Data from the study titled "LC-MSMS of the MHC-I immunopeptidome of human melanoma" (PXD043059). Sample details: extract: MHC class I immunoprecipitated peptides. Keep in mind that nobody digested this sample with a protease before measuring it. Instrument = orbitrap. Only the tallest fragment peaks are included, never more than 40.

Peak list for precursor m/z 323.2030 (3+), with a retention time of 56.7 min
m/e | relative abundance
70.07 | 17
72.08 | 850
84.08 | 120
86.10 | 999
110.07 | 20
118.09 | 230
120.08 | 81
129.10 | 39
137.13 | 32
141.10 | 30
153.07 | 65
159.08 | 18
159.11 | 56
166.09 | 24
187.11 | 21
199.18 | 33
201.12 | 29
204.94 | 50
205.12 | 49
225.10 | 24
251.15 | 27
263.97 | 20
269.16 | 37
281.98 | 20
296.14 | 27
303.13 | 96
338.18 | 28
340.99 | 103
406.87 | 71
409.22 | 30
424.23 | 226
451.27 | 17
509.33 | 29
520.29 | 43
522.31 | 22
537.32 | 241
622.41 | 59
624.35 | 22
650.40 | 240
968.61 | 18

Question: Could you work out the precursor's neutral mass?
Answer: 966.587 Da, obtained as 3 × (m/z − 1.00728).

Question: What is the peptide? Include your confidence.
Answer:
* KASHILISV	very high

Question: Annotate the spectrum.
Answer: 72.08 -> immonium V, 84.08 -> immonium K-NH3, 86.10 -> immonium L/I, 110.07 -> immonium H, 118.09 -> y1, 159.08 -> AS internal, 187.11 -> y2-H2O, 201.12 -> IS internal, 205.12 -> y2, 225.10 -> SH internal, 251.15 -> HI internal, 269.16 -> b5^2, 296.14 -> ASH internal, 338.18 -> SHI internal, 409.22 -> ASHI internal, 424.23 -> b4, 520.29 -> b5-NH3, 537.32 -> b5, 622.41 -> a6, 650.40 -> b6

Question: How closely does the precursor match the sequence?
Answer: By calculation the m/z is 323.2027, which means an error of +1.0 ppm.

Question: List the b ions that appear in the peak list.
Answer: b4, b5 and b6.

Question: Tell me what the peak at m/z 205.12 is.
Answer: The annotation at m/z 205.12 is y2, which stands for the last 2 residues (SV), charge 1+.